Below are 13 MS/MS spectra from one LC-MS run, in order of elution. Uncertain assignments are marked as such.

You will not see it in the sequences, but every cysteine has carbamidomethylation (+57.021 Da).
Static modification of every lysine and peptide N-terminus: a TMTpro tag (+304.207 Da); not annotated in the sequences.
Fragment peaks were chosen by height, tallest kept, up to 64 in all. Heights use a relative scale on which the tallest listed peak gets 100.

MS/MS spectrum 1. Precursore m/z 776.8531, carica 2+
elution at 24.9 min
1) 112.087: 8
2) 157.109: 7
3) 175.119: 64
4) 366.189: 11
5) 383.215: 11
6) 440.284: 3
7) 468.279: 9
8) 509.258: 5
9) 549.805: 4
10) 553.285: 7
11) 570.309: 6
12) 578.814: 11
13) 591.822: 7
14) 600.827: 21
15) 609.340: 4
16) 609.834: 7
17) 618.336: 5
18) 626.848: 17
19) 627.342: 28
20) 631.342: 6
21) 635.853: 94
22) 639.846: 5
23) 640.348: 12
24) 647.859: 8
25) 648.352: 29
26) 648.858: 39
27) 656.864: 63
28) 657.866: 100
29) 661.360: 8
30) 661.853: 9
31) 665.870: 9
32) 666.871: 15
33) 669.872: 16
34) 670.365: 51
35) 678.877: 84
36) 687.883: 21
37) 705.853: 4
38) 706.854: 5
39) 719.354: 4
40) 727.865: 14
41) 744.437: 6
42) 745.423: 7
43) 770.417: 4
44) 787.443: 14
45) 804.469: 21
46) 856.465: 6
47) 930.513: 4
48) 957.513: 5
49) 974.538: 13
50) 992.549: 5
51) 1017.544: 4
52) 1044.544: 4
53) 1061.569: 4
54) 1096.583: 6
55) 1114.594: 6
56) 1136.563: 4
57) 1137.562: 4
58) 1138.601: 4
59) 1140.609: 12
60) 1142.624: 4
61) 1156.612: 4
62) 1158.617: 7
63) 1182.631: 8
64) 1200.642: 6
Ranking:
  YYRS[+79.9663]TS[+79.9663]RR (55%)
  YYRST[+79.9663]S[+79.9663]RR (30%)
The fragments leave the site open.
Fragment assignments for the leading candidate: 112.087 (imm R-NH3); 157.109 (y1-H2O); 175.119 (y1); 440.284 (a1); 468.279 (b1); 631.342 (b2); 727.865 (precursor-H3PO4^2); 770.417 (b3-NH3); 787.443 (b3); 856.465 (b4-H3PO4); 957.513 (b5-H3PO4)

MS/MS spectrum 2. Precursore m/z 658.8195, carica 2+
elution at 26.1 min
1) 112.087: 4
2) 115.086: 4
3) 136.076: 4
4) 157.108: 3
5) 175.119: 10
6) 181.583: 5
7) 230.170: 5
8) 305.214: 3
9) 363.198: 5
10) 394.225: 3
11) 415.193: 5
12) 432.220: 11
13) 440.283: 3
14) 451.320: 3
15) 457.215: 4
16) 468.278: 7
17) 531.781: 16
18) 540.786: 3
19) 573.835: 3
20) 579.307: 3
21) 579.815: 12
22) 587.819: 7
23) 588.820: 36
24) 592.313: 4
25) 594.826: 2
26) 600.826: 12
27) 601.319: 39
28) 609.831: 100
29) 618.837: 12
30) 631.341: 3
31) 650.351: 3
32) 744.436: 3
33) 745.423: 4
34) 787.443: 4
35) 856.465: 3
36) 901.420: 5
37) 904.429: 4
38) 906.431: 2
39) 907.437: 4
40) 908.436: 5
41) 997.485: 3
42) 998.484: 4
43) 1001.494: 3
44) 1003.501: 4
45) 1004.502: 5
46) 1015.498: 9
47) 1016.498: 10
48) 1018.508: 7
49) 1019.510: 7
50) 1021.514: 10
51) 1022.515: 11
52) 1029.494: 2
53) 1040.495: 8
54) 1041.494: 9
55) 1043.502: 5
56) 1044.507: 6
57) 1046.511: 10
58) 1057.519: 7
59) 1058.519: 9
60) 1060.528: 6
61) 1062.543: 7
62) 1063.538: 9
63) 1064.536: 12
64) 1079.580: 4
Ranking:
  YYRS[+79.9663]TSR (90%)
Fragment assignments: 112.087 (imm R-NH3); 136.076 (imm Y); 157.108 (y1-H2O); 175.119 (y1); 305.214 (intact tag); 363.198 (y3); 432.220 (y4-H3PO4); 440.283 (a1); 468.278 (b1); 609.831 (precursor-H3PO4^2); 631.341 (b2); 787.443 (b3); 856.465 (b4-H3PO4)

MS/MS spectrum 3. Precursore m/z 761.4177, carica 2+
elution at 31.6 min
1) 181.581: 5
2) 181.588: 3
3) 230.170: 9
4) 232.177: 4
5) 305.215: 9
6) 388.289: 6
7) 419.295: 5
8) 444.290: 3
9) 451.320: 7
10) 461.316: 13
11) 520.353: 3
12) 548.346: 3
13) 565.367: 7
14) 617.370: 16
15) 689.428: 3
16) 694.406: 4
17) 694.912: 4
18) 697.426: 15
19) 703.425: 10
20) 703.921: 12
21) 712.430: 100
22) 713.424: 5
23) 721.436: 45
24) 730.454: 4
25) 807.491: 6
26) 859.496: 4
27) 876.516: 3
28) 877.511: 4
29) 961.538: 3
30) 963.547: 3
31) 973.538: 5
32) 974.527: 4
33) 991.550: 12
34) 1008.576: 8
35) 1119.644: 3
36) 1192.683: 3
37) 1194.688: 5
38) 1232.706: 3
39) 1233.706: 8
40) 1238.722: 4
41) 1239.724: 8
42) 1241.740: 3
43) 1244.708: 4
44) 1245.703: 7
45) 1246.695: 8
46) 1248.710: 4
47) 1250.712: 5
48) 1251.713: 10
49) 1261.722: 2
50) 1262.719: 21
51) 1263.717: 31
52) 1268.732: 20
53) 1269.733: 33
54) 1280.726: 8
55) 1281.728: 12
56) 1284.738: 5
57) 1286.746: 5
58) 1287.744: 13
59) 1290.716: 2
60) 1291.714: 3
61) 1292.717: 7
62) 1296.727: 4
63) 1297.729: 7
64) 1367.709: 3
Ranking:
  RSS[+79.9663]LENK (95%)
Fragment assignments: 305.215 (intact tag); 451.320 (y1); 461.316 (b1); 520.353 (a2); 548.346 (b2); 565.367 (y2); 617.370 (b3-H3PO4); 694.406 (y3); 712.430 (precursor-H3PO4^2); 730.454 (b4-H3PO4); 807.491 (y4); 859.496 (b5-H3PO4); 876.516 (y5-H3PO4); 963.547 (y6-H3PO4); 973.538 (b6-H3PO4)

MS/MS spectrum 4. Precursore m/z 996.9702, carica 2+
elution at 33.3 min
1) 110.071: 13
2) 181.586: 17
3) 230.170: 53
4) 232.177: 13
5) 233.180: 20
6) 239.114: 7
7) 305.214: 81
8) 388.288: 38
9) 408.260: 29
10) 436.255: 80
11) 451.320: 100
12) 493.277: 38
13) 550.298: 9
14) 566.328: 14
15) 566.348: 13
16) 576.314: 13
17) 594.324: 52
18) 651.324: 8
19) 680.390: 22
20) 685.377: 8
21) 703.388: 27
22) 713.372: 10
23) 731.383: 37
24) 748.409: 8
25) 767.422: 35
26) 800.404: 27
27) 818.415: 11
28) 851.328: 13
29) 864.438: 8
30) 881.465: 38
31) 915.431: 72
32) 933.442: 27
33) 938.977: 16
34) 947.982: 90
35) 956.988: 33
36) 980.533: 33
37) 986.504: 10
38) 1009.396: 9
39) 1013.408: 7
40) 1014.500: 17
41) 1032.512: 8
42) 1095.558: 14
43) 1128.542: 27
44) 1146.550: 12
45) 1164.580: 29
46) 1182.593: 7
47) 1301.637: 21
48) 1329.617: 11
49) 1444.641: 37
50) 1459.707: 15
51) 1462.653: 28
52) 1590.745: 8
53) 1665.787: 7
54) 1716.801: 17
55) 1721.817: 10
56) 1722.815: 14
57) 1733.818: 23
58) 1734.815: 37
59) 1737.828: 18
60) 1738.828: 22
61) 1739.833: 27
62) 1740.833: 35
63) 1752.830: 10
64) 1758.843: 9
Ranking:
  MGTHS[+79.9663]DVNSNDK (99%)
Fragment assignments: 110.071 (imm H); 239.114 (int(TH)); 305.214 (intact tag); 408.260 (a1); 436.255 (b1); 451.320 (y1); 493.277 (b2); 566.328 (a3); 566.348 (y2); 576.314 (b3-H2O); 594.324 (b3); 651.324 (y9-H3PO4^2); 680.390 (y3); 703.388 (a4); 713.372 (b4-H2O); 731.383 (b4); 767.422 (y4); 800.404 (b5-H3PO4); 864.438 (y5-NH3); 881.465 (y5); 915.431 (b6-H3PO4); 947.982 (precursor-H3PO4^2); 980.533 (y6); 1013.408 (b6); 1014.500 (b7-H3PO4); 1095.558 (y7); 1128.542 (b8-H3PO4); 1164.580 (y8-H3PO4); 1301.637 (y9-H3PO4); 1329.617 (b10-H3PO4); 1444.641 (b11-H3PO4); 1459.707 (y11-H3PO4)

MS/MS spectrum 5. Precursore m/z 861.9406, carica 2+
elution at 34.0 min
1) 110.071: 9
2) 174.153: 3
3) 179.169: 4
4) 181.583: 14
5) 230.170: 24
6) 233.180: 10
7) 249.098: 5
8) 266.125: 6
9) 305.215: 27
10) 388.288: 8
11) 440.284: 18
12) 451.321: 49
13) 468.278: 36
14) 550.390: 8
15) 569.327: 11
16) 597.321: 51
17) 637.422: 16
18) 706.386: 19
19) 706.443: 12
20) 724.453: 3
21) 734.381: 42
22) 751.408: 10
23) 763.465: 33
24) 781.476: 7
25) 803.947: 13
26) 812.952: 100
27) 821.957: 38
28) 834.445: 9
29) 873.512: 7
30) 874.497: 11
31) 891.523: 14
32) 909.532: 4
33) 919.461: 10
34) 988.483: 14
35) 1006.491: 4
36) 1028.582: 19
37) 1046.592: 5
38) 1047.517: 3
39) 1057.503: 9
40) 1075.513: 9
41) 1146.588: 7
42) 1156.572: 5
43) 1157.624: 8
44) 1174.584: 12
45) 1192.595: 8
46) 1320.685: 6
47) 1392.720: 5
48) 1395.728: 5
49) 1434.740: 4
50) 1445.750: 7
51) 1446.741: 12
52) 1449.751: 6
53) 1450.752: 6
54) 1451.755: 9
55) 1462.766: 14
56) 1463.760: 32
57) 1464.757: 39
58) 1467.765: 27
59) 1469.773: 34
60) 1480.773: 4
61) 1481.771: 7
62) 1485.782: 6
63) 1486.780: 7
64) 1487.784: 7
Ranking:
  YEHQGS[+79.9663]SVK (90%)
  YEHQGSS[+79.9663]VK (5%)
The fragments leave the site open.
Fragment assignments for the leading candidate: 110.071 (imm H); 266.125 (int(HQ)); 305.215 (intact tag); 440.284 (a1); 451.321 (y1); 468.278 (b1); 550.390 (y2); 569.327 (a2); 597.321 (b2); 637.422 (y3); 706.386 (a3); 706.443 (y4-H3PO4); 734.381 (b3); 763.465 (y5-H3PO4); 812.952 (precursor-H3PO4^2); 891.523 (y6-H3PO4); 919.461 (b5); 988.483 (b6-H3PO4); 1028.582 (y7-H3PO4); 1075.513 (b7-H3PO4); 1157.624 (y8-H3PO4); 1174.584 (b8-H3PO4)

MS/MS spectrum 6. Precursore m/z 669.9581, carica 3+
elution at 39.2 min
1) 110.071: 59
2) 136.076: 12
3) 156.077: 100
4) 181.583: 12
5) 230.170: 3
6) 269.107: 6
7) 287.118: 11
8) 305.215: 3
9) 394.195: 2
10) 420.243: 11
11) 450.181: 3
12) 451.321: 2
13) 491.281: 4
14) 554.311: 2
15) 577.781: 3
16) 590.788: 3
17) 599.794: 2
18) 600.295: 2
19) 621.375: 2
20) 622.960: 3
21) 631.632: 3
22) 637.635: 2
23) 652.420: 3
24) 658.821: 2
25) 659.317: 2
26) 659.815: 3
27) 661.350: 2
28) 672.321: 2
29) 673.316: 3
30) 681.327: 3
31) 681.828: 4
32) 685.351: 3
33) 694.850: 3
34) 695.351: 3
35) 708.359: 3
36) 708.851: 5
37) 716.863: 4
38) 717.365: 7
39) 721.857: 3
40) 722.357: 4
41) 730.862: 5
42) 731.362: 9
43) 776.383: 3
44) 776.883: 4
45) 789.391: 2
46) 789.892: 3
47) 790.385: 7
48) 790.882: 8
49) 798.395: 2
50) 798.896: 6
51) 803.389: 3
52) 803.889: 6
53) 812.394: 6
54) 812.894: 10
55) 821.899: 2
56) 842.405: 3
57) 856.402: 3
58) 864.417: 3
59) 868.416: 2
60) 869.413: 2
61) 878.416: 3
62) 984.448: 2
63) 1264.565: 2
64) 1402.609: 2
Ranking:
  DATS[+79.9663]EHDRYVYMH (65%)
  DAT[+79.9663]SEHDRYVYMH (30%)
The fragments leave the site open.
Fragment assignments for the leading candidate: 110.071 (imm H); 136.076 (imm Y); 156.077 (y1); 269.107 (y2-H2O); 287.118 (y2); 305.215 (intact tag); 420.243 (b1); 450.181 (y3); 491.281 (b2); 599.794 (b8-H3PO4^2); 600.295 (b8-H3PO4^2 isotope); 661.350 (b4-H3PO4); 681.327 (b9-H3PO4^2); 681.828 (b9-H3PO4^2 isotope); 730.862 (b10-H3PO4^2); 790.385 (b5-H3PO4); 812.394 (b11-H3PO4^2); 812.894 (b11-H3PO4^2 isotope); 868.416 (y6)

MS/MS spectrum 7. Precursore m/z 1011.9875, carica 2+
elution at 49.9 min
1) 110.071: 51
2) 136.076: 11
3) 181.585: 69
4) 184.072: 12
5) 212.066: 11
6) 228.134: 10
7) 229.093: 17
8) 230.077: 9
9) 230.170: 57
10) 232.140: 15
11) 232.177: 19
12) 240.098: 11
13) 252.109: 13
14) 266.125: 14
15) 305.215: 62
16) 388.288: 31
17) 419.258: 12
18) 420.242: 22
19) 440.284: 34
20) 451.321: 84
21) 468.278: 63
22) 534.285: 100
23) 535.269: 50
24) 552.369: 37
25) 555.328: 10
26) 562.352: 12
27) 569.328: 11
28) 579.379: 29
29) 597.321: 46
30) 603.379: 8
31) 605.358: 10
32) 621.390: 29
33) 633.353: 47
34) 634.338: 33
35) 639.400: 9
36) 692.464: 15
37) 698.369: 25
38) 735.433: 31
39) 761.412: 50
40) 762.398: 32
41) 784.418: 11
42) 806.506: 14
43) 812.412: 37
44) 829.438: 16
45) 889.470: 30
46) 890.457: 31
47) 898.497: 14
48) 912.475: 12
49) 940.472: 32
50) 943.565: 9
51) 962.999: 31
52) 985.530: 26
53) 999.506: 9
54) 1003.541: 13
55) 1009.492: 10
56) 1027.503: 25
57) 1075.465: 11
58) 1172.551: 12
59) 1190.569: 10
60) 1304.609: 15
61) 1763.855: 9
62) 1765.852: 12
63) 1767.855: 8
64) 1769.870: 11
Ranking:
  YETNQSYNS[+79.9663]TK (98%)
Fragment assignments: 136.076 (imm Y); 305.215 (intact tag); 440.284 (a1); 451.321 (y1); 468.278 (b1); 552.369 (y2); 569.328 (a2); 597.321 (b2); 621.390 (y3-H3PO4); 698.369 (b3); 735.433 (y4-H3PO4); 784.418 (a4); 812.412 (b4); 898.497 (y5-H3PO4); 912.475 (a5); 940.472 (b5); 962.999 (precursor-H3PO4^2); 985.530 (y6-H3PO4); 999.506 (a6); 1009.492 (b6-H2O); 1027.503 (b6); 1172.551 (b7-H2O); 1190.569 (b7); 1304.609 (b8)

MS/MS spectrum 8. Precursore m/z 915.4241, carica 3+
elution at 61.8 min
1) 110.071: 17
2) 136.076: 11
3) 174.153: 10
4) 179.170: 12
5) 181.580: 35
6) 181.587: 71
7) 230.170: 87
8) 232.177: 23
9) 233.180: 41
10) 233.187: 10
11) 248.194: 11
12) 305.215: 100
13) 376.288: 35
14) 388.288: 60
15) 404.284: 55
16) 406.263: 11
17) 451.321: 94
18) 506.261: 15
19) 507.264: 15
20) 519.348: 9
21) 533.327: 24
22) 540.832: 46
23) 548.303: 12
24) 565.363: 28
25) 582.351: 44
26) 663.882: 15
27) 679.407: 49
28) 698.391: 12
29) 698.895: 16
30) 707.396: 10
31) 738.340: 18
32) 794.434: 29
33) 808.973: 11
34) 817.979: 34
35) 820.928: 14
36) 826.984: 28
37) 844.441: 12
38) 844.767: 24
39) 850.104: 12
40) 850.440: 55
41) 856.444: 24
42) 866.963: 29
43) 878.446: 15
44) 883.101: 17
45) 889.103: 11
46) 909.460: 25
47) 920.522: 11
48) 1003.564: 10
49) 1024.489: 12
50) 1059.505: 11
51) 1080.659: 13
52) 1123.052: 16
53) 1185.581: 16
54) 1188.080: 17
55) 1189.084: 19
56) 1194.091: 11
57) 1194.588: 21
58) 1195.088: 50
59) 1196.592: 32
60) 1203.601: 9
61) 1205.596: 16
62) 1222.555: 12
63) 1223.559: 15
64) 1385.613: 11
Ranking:
  VEKDT[+79.9663]YS[+79.9663]EDDDNNK (99%)
Fragment assignments: 136.076 (imm Y); 305.215 (intact tag); 376.288 (a1); 404.284 (b1); 451.321 (y1); 533.327 (b2); 540.832 (b4^2); 565.363 (y2); 582.351 (b5-H3PO4^2); 663.882 (b6-H3PO4^2); 679.407 (y3); 794.434 (y4); 909.460 (y5); 1024.489 (y6); 1080.659 (b4); 1222.555 (y8-H3PO4); 1223.559 (y8-H3PO4 isotope); 1385.613 (y9-H3PO4)

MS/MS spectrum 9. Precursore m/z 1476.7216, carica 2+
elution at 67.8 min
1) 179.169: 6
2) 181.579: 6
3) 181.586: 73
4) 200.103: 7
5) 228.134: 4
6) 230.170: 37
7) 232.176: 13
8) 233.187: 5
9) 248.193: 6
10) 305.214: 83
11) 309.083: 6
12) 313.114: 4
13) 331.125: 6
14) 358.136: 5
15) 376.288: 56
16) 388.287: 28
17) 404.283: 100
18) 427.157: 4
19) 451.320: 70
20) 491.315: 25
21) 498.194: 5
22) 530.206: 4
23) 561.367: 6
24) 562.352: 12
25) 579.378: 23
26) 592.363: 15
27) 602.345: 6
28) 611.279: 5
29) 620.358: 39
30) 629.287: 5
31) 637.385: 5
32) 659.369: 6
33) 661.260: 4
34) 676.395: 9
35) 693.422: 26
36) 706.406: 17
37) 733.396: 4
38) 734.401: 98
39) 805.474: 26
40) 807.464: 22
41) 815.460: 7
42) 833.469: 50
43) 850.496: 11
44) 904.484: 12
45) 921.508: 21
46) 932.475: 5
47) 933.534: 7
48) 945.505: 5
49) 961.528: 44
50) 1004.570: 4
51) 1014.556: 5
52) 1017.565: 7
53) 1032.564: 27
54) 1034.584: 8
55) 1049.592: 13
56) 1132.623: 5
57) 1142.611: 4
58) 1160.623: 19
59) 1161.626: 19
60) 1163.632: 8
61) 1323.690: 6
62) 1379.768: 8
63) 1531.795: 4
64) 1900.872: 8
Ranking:
  VSENVQAQYAS[+79.9663]NNELNNNQK (99%)
Fragment assignments: 200.103 (int(QA)); 228.134 (int(VQ)); 305.214 (intact tag); 313.114 (int(SEN-H2O)); 331.125 (int(SEN)); 358.136 (int(NNE)); 376.288 (a1); 404.283 (b1); 451.320 (y1); 491.315 (b2); 561.367 (y2-H2O); 562.352 (y2-NH3); 579.378 (y2); 592.363 (a3); 602.345 (b3-H2O); 620.358 (b3); 676.395 (y3-NH3); 693.422 (y3); 706.406 (a4); 734.401 (b4); 805.474 (a5); 807.464 (y4); 815.460 (b5-H2O); 833.469 (b5); 904.484 (y5-NH3); 921.508 (y5); 933.534 (a6); 961.528 (b6); 1004.570 (a7); 1014.556 (b7-H2O); 1017.565 (y6-NH3); 1032.564 (b7); 1034.584 (y6); 1132.623 (a8); 1142.611 (b8-H2O); 1160.623 (b8); 1161.626 (b8 isotope); 1163.632 (y7); 1323.690 (b9)

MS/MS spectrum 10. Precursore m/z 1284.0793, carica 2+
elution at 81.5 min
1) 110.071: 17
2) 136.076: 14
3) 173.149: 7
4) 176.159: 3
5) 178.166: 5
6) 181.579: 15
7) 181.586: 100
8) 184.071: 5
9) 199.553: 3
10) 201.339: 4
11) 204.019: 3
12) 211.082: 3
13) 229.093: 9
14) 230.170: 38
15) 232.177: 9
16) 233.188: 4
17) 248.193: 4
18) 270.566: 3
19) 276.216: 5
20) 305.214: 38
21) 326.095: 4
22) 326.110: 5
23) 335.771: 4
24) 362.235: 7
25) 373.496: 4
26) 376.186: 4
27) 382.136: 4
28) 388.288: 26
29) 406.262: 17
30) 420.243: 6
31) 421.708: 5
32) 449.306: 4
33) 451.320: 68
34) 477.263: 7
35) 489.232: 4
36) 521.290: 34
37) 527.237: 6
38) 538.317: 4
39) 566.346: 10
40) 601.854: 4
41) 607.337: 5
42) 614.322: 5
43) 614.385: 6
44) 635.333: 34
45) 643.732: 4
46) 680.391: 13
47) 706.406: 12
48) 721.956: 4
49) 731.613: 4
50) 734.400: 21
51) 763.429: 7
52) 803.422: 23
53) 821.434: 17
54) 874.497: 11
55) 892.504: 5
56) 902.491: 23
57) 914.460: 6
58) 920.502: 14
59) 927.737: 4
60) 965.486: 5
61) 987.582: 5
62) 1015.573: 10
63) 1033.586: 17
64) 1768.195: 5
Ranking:
  TDNVSVIY[+79.9663]M[+15.9949]DDSM[+15.9949]NDK (95%)
Fragment assignments: 136.076 (imm Y); 305.214 (intact tag); 406.262 (b1); 451.320 (y1); 521.290 (b2); 566.346 (y2); 607.337 (a3); 635.333 (b3); 680.391 (y3); 706.406 (a4); 734.400 (b4); 763.429 (y4-CH4SO); 803.422 (b5-H2O); 821.434 (b5); 892.504 (a6); 902.491 (b6-H2O); 914.460 (y5); 920.502 (b6); 965.486 (y6-CH4SO); 1015.573 (b7-H2O); 1033.586 (b7)

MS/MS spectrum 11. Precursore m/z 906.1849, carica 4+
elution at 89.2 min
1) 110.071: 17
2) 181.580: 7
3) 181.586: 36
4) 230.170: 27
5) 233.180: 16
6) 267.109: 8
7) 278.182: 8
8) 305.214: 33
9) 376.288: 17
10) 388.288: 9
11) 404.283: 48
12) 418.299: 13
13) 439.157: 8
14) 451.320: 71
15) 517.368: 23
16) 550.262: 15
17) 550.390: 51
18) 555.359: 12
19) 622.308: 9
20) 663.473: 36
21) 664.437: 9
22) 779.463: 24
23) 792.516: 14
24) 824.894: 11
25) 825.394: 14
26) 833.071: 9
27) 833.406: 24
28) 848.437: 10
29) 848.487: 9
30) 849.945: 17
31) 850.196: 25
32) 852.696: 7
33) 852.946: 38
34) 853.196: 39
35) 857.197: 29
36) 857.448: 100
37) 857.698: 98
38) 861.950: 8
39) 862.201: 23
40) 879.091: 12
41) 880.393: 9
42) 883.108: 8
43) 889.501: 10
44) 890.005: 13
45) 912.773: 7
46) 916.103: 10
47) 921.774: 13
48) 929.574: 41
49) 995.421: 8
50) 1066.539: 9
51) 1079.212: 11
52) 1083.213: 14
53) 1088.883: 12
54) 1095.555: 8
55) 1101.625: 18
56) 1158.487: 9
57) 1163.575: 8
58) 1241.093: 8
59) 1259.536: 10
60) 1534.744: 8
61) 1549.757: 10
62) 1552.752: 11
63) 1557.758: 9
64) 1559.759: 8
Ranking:
  VLFDS[+79.9663]S[+79.9663]SEREDDEKDGDHEIVK (40%)
  VLFDS[+79.9663]SS[+79.9663]EREDDEKDGDHEIVK (40%)
  VLFDSS[+79.9663]S[+79.9663]EREDDEKDGDHEIVK (15%)
The fragments leave the site open.
Fragment assignments for the leading candidate: 110.071 (imm H); 305.214 (intact tag); 376.288 (a1); 404.283 (b1); 439.157 (int(GDHE)); 451.320 (y1); 517.368 (b2); 550.390 (y2); 663.473 (y3); 664.437 (b3); 779.463 (b4); 792.516 (y4); 848.487 (b5-H3PO4); 889.501 (y10^2); 890.005 (y10^2 isotope); 929.574 (y5); 1101.625 (y7)

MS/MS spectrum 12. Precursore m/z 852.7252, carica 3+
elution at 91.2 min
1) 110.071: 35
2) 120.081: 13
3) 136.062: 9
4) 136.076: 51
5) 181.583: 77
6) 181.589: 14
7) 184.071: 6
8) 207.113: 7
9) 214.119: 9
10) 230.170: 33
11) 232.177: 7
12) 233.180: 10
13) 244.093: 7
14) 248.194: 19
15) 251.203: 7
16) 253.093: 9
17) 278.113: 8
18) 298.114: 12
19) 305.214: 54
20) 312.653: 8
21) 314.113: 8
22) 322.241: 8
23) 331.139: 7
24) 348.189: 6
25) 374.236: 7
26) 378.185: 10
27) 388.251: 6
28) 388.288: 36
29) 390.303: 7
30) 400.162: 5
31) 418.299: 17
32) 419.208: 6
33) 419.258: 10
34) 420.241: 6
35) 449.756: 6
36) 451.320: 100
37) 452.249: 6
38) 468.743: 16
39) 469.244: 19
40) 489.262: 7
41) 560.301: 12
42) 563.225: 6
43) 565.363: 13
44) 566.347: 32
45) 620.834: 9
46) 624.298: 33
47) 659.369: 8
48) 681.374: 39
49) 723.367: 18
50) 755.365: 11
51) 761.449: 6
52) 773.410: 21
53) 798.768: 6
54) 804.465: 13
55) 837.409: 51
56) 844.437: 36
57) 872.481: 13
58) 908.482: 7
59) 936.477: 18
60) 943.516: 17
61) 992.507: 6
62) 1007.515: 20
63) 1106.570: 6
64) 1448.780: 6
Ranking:
  M[+15.9949]GDVNVAYNS[+79.9663]NFYDDK (80%)
  M[+15.9949]GDVNVAY[+79.9663]NSNFYDDK (15%)
The fragments leave the site open.
Fragment assignments for the leading candidate: 120.081 (imm F); 136.076 (imm Y); 305.214 (intact tag); 451.320 (y1); 452.249 (b1); 560.301 (b3-CH4SO); 566.347 (y2); 624.298 (b3); 659.369 (b4-CH4SO); 681.374 (y3); 723.367 (b4); 773.410 (b5-CH4SO); 837.409 (b5); 844.437 (y4); 872.481 (b6-CH4SO); 908.482 (a6); 936.477 (b6); 943.516 (b7-CH4SO); 1007.515 (b7)

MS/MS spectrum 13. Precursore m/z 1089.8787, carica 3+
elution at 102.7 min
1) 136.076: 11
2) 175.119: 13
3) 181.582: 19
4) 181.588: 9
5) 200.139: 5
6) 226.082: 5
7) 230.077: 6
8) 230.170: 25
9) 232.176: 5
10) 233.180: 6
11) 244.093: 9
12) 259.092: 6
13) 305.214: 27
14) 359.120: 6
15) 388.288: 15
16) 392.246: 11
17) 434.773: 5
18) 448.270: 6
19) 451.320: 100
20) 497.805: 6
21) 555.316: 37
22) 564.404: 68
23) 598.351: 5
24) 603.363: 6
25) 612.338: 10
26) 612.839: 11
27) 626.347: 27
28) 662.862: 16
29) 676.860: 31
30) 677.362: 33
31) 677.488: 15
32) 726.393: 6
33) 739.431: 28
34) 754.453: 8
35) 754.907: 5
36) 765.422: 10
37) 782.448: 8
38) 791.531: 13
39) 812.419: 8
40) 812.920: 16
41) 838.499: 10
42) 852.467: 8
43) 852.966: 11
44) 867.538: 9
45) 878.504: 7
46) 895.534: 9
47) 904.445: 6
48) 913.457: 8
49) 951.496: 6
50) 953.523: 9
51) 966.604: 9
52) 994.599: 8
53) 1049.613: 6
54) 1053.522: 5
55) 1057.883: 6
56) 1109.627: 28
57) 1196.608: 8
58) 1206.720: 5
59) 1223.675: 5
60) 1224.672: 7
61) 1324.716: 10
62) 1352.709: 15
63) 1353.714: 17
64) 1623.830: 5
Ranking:
  RSYALVDNEVGNSNIS[+79.9663]DEENIIK (65%)
  RSYALVDNEVGNS[+79.9663]NISDEENIIK (25%)
The fragments leave the site open.
Fragment assignments for the leading candidate: 136.076 (imm Y); 226.082 (int(NE-H2O)); 230.077 (int(DN)); 244.093 (int(NE)); 259.092 (int(EE)); 305.214 (intact tag); 359.120 (int(DNE)); 448.270 (b5^2); 451.320 (y1); 497.805 (b6^2); 555.316 (b7^2); 564.404 (y2); 612.338 (b8^2); 612.839 (b8^2 isotope); 676.860 (b9^2); 677.362 (b9^2 isotope); 677.488 (y3); 726.393 (b10^2); 754.453 (a4); 754.907 (b11^2); 765.422 (b4-NH3); 782.448 (b4); 791.531 (y4); 867.538 (a5); 878.504 (b5-NH3); 895.534 (b5); 966.604 (a6); 994.599 (b6); 1049.613 (y6); 1109.627 (b7); 1223.675 (b8); 1224.672 (b8 isotope); 1324.716 (a9); 1352.709 (b9); 1353.714 (b9 isotope)

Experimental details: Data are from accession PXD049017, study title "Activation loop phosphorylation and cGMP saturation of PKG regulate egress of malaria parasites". This sample is of Plasmodium falciparum 3D7 origin. Recorded for this sample: strain: 3D7; material: schizonts; treatment: compound 2 for 2 h then washout for 15 min; extract: phosphopeptides (SMOAC TiO2 and Fe-NTA), high pH reversed-phase fraction; tmt mix: PKG-GFP control, pkg T695A and pkg T695E lines (rapamycin treated), 3 biological x 2 technical replicates; fraction: 4. Proteolysis was carried out with trypsin. Acquisition: HCD on Orbitrap Eclipse.